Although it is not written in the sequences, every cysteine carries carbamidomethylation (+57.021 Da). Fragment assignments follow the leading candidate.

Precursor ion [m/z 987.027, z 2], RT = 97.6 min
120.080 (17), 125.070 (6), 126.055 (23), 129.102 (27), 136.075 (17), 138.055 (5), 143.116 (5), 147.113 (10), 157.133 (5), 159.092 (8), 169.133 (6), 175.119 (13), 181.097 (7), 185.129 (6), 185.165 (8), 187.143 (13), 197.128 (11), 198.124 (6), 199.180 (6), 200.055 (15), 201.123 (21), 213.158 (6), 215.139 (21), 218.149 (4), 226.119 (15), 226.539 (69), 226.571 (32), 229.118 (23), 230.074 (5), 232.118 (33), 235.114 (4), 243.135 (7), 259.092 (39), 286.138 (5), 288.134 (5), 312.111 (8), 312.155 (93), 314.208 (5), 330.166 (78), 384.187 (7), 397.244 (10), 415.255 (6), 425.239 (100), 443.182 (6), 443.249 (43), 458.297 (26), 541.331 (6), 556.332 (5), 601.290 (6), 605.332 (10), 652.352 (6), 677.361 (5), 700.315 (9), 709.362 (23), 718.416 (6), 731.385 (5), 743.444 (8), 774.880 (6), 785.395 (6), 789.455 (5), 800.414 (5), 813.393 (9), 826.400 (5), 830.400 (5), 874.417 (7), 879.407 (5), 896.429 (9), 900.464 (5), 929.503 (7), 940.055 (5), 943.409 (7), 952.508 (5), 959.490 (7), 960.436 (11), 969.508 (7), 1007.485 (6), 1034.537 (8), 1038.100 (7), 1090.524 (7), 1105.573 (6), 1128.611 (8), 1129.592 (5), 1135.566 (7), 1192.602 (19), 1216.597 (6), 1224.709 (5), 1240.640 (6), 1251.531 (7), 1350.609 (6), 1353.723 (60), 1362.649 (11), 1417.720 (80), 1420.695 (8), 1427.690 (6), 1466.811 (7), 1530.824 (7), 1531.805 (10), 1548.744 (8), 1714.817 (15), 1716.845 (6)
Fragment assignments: y1 +K = 147.11 | y4 +PTL = 458.30 | y5 +M[+15.9949] = 605.33 | y6 +L = 718.42 | y7 +A = 789.46 | y9 +MN = 1034.54 | y10 +A = 1105.57 | y11 +S = 1192.60 | y13 +PQ = 1417.72 | y13²⁺ = 709.36 | b2 +DI = 229.12 | b3 +T = 330.17 | b4 +I = 443.25 | b5 +I = 556.33 | y1-H2O = 129.10 | y5-CH4SO = 541.33 | y11-CH4SO = 1128.61 | y13-CH4SO = 1353.72 | y13-CH4SO²⁺ = 677.36 | y14-CH4SO = 1466.81 | b3-H2O = 312.16 | b4-H2O = 425.24 | a2 = 201.12 | a4 = 415.26 | internal AL-CO = 157.13 | internal AL = 185.13 | internal IT-CO = 187.14 | internal IT-H2O = 197.13 | internal PQ-CO = 198.12 | internal IT = 215.14 | internal PQ = 226.12 | internal PQSA = 384.19
Rank 1: DITIIPQSAMNALM[+15.9949]PTLK
ID confidence: 50%
Runners-up: DITIIPQSAMNALM[+15.9949]PTIK, probability 50%
The sequence fits with Ile and with Leu.

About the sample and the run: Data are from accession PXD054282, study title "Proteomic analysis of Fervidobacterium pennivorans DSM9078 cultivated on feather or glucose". In terms of species, the sample is from Fervidobacterium pennivorans DSM 9078. Conditions of this sample: strain: DSM 9078; genome: CP003260. The proteins underwent trypsin digestion. Acquisition was done on Orbitrap Exploris 480.